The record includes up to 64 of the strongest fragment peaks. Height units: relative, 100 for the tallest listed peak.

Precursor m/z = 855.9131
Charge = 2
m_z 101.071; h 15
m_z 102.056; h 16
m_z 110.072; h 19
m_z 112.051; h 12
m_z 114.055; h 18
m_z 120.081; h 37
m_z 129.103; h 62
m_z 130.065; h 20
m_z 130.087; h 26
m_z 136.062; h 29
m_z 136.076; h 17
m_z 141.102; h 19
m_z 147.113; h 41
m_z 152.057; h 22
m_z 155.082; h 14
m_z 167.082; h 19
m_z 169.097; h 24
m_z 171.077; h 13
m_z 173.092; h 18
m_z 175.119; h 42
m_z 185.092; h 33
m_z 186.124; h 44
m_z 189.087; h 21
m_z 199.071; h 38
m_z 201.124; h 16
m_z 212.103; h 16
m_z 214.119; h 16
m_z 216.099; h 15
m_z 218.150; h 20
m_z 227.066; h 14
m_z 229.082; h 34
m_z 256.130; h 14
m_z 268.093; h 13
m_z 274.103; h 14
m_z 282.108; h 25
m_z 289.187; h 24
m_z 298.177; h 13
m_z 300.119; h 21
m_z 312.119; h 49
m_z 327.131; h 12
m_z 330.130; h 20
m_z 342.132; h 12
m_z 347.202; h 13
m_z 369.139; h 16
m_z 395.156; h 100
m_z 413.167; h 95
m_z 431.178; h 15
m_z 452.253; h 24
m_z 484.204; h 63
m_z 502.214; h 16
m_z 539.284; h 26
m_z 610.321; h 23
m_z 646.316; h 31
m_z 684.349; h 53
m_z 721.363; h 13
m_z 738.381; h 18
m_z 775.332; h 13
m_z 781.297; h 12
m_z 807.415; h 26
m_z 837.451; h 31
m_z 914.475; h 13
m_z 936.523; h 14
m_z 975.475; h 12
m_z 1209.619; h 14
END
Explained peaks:
| m/z | ion |
|---|---|
| 147.113 | y1 |
| 218.150 | y2 |
| 289.187 | y3 |
| 452.253 | y4 |
| 539.284 | y5 |
| 610.321 | y6 |
| 738.381 | y7 |
| 837.451 | y8 |
| 936.523 | y9 |
| 1209.619 | y12 |
| 114.055 | b1 |
| 229.082 | b2 |
| 330.130 | b3 |
| 431.178 | b4 |
| 502.214 | b5 |
| 129.103 | y1-H2O |
| 130.087 | y1-NH3 |
| 201.124 | y2-NH3 |
| 312.119 | b3-H2O |
| 413.167 | b4-H2O |
| 484.204 | b5-H2O |
| 274.103 | int(ASD) |
| 101.071 | imm Q |
| 136.076 | imm Y |
Likeliest peptide: (ac)-ADTTASDAVVQASYAAK (99%)
Chemical formula: C72H115N19O29 | Error: +0.5 ppm | Backbone bonds with an ion: 14 of 16 | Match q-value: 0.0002 | Protein: Acetyl-CoA carboxylase (NCU08535, Q7SBL5) | Position in protein: 2-18 | Organism: Neurospora crassa

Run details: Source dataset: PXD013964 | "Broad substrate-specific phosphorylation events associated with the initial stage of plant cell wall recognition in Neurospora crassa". The specimen is from Neurospora crassa. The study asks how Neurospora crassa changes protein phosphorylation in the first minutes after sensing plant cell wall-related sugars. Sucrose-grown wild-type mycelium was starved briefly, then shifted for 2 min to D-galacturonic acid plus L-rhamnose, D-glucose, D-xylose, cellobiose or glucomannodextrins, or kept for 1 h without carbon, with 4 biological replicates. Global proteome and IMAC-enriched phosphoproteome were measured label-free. Sample conditions: strain: FGSC 2489; genotype: wild type; medium: Vogel's salts, pre-grown on 2% sucrose; treatment: glucomannodextrins; dose: 2 mM; time: 2 minute; extract: IMAC phosphopeptide enrichment. Proteins were cut into peptides with trypsin. Spectrometer: Q Exactive.